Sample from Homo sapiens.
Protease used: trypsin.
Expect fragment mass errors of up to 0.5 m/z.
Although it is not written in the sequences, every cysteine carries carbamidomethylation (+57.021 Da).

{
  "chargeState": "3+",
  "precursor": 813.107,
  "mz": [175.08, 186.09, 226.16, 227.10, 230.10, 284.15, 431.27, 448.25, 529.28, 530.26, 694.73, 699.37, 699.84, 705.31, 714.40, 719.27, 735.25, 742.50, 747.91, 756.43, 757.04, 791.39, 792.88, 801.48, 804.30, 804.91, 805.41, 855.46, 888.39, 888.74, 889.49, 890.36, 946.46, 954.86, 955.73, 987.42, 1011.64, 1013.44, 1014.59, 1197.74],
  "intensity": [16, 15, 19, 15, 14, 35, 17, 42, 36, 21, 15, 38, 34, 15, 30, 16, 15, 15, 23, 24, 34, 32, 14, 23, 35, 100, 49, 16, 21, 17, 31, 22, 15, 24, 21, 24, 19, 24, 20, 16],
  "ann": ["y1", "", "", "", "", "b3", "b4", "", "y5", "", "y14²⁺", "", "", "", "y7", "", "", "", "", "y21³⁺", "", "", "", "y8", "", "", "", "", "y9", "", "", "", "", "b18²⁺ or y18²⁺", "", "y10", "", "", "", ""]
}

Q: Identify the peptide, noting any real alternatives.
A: GILFVKEYVNASEVSSGKPVSAR (99%)

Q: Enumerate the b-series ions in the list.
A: b3 and b4.